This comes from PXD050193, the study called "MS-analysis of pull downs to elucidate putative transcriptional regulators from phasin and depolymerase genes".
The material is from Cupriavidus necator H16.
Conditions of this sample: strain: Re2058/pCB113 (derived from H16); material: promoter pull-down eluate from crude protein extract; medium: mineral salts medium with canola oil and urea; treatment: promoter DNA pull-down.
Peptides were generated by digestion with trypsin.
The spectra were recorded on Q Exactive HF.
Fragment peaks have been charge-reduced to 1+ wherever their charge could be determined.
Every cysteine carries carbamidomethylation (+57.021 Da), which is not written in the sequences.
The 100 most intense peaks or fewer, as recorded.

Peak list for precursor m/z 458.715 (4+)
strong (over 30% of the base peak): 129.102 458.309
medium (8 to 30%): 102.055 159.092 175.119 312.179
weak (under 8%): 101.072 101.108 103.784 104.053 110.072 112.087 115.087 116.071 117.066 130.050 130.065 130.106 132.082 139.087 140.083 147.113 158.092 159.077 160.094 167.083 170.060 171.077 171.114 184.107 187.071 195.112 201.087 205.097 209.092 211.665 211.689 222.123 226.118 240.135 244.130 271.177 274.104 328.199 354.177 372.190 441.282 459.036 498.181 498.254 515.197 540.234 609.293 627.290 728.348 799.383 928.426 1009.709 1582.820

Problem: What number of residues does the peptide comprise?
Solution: Length: 15 residues.

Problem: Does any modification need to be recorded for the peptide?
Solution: No modification to report.

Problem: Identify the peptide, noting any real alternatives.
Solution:
- DKQSGEMKEATEWHR (very strong)

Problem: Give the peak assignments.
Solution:
| m/z | ion |
|---|---|
| 175.119 | y1 |
| 312.179 | y2 |
| 498.254 | y3 |
| 728.348 | y5 |
| 799.383 | y6 |
| 928.426 | y7 |
| 244.130 | b2 |
| 372.190 | b3 |
| 158.092 | y1-17 |
| 609.293 | y4-18 |
| 226.118 | b2-18 |
| 354.177 | b3-18 |
| 159.077 | GE-28 internal |
| 187.071 | GE internal |
| 201.087 | EA internal |
| 274.104 | SGE internal |
| 101.072 | imm. Q |
| 101.108 | imm. K |
| 102.055 | imm. E |
| 104.053 | imm. M |
| 110.072 | imm. H |
| 112.087 | imm. R-17 |
| 159.092 | imm. W |
| 160.094 | imm. W isotope |

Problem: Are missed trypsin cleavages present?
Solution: It contains 2, located after K2 and K8.